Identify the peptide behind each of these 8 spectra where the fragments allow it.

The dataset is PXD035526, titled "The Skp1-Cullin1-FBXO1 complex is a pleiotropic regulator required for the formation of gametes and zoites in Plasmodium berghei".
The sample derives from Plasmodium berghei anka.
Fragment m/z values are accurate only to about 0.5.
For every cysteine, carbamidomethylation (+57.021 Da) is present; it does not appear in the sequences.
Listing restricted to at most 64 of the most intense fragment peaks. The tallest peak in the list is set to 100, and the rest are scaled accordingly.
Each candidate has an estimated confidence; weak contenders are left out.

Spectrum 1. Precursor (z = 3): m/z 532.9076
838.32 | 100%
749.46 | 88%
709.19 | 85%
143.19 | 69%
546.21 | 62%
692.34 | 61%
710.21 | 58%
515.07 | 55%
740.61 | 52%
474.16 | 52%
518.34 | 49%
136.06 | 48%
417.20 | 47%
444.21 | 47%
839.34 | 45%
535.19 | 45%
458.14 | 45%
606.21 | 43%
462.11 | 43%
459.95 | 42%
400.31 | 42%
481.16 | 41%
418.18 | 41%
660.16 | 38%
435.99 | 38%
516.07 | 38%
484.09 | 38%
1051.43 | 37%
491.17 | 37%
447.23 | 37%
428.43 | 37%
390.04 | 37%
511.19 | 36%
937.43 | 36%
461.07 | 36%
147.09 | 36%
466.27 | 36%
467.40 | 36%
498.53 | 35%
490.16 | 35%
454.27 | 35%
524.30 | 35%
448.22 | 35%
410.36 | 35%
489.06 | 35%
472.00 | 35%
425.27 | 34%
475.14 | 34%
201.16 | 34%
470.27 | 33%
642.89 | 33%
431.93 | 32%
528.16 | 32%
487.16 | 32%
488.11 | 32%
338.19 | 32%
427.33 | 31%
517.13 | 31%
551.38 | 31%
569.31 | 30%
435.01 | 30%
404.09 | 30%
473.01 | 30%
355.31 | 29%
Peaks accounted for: 147.09 y1 +K, 417.20 y3 +NR, 546.21 y4 +E, 709.19 y5 +Y, 355.31 y5(2+), 838.32 y6 +E, 937.43 y7 +V, 1051.43 y8 +N, 606.21 y9(2+) +C, 749.46 y12(2+) +N[Deamidated]GN, 660.16 b6, 136.06 Y immonium, 839.34 y6 13C
Candidates:
- VN[Deamidated]GNCNVEYENRK (60%)
- VNGN[Deamidated]CNVEYENRK (35%)

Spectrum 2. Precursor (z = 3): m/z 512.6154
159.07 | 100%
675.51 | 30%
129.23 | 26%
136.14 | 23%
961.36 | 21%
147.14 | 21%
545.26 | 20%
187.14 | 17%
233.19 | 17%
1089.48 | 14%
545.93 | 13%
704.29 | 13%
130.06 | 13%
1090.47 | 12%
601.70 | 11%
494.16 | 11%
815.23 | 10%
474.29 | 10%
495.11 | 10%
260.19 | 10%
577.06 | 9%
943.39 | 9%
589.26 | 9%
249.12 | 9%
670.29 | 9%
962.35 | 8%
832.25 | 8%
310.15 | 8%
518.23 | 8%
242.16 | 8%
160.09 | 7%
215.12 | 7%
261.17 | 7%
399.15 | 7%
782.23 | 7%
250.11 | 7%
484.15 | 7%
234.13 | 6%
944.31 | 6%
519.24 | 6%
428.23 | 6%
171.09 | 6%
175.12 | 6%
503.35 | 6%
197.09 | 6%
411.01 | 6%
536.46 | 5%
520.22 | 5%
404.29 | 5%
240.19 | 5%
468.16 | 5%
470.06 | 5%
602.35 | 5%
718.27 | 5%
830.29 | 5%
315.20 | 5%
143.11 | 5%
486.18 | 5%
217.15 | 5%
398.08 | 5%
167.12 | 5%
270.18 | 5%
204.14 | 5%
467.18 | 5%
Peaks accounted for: 147.14 y1 +K, 260.19 y2 +I, 474.29 y4 +TL, 589.26 y5 +D, 961.36 y8 +EQN[Deamidated], 1089.48 y9 +K, 545.26 y9(2+), 601.70 y10(2+) +L, 675.51 y11(2+) +F, 242.16 y2-H2O, 943.39 y8-H2O, 159.07 a2, 187.14 y3(2+) or b2, 704.29 y6 or b6, 832.25 y7 or b7, 944.31 y8-H2O 13C, 962.35 y8 13C, 1090.47 y9 13C
Candidates:
- SVFLKEQN[Deamidated]DTLIK (85%)
- SVFLKEQ[Deamidated]NDTLIK (10%)

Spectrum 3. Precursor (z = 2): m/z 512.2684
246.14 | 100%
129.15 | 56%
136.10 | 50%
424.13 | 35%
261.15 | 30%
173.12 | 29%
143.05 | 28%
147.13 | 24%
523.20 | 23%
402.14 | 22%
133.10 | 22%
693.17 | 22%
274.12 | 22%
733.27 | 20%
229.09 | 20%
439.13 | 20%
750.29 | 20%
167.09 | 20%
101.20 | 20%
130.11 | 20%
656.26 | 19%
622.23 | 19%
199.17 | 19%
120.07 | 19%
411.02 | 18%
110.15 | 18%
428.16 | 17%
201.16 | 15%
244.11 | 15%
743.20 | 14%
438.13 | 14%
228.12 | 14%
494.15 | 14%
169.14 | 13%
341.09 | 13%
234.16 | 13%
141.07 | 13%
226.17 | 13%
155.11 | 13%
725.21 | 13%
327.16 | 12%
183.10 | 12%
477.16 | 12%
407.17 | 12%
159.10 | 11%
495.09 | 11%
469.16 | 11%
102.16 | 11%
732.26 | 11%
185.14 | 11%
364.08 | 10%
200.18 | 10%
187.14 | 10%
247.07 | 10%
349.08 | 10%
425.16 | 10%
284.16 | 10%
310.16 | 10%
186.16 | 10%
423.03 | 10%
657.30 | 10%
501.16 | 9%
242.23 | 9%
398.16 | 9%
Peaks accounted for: 147.13 y1 +K, 261.15 y2 +N, 424.13 y3 +Y, 523.20 y4 +V, 622.23 y5 +V, 750.29 y6 +Q, 274.12 b2 +CL, 402.14 b3 +Q, 501.16 b4 +V, 129.15 y1-H2O, 133.10 a1, 246.14 a2, 136.10 Y immonium, 425.16 y3 13C
Candidates:
- CLQVVYNK (99%)

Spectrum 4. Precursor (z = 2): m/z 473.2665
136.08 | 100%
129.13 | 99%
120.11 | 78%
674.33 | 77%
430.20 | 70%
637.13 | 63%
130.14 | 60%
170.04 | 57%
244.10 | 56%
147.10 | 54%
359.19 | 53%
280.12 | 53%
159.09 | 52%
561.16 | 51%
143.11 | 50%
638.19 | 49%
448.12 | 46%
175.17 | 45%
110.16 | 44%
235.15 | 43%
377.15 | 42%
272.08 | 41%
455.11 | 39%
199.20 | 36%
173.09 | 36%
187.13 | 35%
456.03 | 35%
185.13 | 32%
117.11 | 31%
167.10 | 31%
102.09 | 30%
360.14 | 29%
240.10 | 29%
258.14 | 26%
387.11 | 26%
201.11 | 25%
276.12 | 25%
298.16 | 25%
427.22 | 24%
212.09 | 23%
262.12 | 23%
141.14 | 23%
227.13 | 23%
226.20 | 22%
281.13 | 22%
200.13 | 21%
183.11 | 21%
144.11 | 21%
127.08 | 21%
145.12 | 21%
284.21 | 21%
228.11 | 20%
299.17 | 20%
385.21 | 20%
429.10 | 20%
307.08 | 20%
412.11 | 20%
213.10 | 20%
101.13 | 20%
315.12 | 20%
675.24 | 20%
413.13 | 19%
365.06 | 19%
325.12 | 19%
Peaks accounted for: 147.10 y1 +K, 276.12 y2 +E, 377.15 y3 +T, 448.12 y4 +A, 561.16 y5 +I, 674.33 y6 +I, 173.09 b2 +N[Deamidated]G, 272.08 b3 +V, 385.21 b4 +I, 258.14 y2-H2O, 244.10 a3, 675.24 y6 13C
Candidates:
- N[Deamidated]GVIIATEK (99%)

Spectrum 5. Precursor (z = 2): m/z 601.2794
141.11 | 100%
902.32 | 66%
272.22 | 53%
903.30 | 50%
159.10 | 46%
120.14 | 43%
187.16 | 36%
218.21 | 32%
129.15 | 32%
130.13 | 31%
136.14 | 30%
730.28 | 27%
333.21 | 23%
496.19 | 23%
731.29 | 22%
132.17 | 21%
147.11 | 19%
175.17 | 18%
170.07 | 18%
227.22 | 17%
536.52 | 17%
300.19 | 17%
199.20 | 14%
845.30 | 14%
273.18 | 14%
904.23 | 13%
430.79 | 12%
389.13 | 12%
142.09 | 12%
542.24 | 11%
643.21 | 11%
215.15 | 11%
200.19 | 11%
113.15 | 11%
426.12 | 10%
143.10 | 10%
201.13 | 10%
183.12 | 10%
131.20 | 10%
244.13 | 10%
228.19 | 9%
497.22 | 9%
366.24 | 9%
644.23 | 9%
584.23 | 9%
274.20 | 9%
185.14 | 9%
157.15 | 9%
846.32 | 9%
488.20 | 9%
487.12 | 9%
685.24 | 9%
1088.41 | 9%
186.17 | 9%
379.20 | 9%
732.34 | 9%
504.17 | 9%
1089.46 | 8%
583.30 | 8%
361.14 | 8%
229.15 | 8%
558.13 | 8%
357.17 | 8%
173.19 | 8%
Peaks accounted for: 147.11 y1 +K, 218.21 y2 +A, 333.21 y3 +D, 496.19 y4 +Y, 643.21 y5 +F, 730.28 y6 +S, 845.30 y7 +N[Deamidated], 902.32 y8 +G, 1088.41 y9 +W, 300.19 b2 +LW, 357.17 b3 +G, 129.15 y1-H2O, 542.24 b5-NH3, 272.22 a2, 120.14 F immonium, 136.14 Y immonium, 159.10 W immonium, 497.22 y4 13C, 846.32 y7 13C
Candidates:
- LWGN[Deamidated]SFYDAK (99%)

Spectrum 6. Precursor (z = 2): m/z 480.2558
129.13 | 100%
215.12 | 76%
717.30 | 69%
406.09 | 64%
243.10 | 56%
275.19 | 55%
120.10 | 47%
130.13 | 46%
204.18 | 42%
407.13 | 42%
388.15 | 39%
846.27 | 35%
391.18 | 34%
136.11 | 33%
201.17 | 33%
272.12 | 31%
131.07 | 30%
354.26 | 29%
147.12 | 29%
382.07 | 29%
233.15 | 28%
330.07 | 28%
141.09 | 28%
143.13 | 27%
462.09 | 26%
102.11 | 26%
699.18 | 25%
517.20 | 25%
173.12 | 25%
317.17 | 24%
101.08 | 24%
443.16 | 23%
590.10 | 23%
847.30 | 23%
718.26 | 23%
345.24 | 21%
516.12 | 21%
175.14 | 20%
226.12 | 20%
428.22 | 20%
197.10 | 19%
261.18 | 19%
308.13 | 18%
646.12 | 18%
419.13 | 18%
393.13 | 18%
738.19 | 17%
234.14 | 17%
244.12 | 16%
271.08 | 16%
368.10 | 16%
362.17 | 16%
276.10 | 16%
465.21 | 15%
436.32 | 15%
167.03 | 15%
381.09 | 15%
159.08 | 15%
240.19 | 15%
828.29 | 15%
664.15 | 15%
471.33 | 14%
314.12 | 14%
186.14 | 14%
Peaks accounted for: 147.12 y1 +K, 275.19 y2 +Q, 388.15 y3 +I, 517.20 y4 +Q[Deamidated], 646.12 y5 +Q[Deamidated], 717.30 y6 +A, 846.27 y7 +E, 243.10 b2 +LE, 314.12 b3 +A, 443.16 b4 +Q[Deamidated], 129.13 y1-H2O, 215.12 a2, 471.33 parent-H2O(2+), 718.26 y6 13C, 847.30 y7 13C
Candidates:
- LEAQ[Deamidated]Q[Deamidated]IQK (55%)
- ELAQ[Deamidated]Q[Deamidated]IQK (20%)

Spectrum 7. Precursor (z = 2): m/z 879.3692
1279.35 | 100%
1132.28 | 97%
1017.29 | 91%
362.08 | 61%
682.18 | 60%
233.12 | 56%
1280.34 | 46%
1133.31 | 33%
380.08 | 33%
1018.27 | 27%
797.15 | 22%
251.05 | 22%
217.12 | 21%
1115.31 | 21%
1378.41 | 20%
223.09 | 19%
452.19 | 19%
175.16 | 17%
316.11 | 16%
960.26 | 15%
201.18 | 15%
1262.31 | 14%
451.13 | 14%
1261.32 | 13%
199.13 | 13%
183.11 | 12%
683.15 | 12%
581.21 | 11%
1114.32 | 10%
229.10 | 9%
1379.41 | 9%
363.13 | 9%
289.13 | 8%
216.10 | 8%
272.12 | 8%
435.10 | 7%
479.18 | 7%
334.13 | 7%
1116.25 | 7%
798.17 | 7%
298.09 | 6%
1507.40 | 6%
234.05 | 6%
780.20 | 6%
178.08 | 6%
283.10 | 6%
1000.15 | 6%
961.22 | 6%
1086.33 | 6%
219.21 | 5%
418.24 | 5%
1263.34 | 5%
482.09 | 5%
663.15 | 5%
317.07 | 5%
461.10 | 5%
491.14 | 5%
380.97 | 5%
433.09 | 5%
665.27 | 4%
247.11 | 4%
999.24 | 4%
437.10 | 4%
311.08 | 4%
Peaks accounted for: 175.16 y1 +R, 289.13 y2 +N, 452.19 y3 +Y, 581.21 y4 +E, 682.18 y5 +T, 797.15 y6 +D, 960.26 y7 +Y, 1017.29 y8 +G, 1132.28 y9 +N[Deamidated], 1279.35 y10 +F, 1378.41 y11 +V, 1507.40 y12 +E, 251.05 b2 +YS, 380.08 b3 +E, 479.18 b4 +V, 272.12 y2-NH3, 435.10 y3-NH3, 665.27 y5-NH3, 999.24 y8-H2O, 1000.15 y8-NH3, 1114.32 y9-H2O, 1115.31 y9-NH3, 1261.32 y10-H2O, 1262.31 y10-NH3, 233.12 b2-H2O, 362.08 b3-H2O, 461.10 b4-H2O, 223.09 a2, 451.13 a4, 363.13 b3-H2O 13C, 380.97 b3 13C, 683.15 y5 13C, 1018.27 y8 13C, 1116.25 y9-NH3 13C, 1133.31 y9 13C, 1263.34 y10-NH3 13C, 1280.34 y10 13C, 1379.41 y11 13C
Candidates:
- YSEVFN[Deamidated]GYDTEYNR (99%)

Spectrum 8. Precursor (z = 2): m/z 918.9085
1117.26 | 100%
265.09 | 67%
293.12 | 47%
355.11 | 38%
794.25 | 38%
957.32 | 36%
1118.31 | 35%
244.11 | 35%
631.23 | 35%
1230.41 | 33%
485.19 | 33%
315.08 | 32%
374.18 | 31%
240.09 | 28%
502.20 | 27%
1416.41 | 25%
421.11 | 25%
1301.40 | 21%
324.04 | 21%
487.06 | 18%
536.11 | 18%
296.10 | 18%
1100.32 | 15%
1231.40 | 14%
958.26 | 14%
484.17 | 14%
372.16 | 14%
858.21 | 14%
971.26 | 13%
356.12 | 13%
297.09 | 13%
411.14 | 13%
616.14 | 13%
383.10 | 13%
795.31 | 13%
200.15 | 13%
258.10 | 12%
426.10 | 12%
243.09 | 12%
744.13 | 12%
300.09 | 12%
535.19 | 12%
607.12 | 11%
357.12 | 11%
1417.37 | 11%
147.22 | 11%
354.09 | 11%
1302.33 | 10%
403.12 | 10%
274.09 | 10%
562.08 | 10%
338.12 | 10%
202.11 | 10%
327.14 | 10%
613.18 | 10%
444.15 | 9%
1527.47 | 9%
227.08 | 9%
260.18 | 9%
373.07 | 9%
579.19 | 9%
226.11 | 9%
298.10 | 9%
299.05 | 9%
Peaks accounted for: 147.22 y1 +K, 260.18 y2 +I, 374.18 y3 +N, 502.20 y4 +Q, 631.23 y5 +E, 794.25 y6 +Y, 957.32 y7 +Y, 1117.26 y8 +C, 1230.41 y9 +I, 1301.40 y10 +A, 1416.41 y11 +D, 293.12 b2 +YE, 421.11 b3 +Q, 536.11 b4 +D, 607.12 b5 +A, 243.09 y2-NH3, 484.17 y4-H2O, 485.19 y4-NH3, 613.18 y5-H2O, 1100.32 y8-NH3, 1527.47 y12-NH3, 403.12 b3-H2O, 265.09 a2, 579.19 a5, 795.31 y6 13C, 958.26 y7 13C, 1118.31 y8 13C, 1231.40 y9 13C, 1302.33 y10 13C, 1417.37 y11 13C
Candidates:
- YEQDAICYYEQNIK (99%)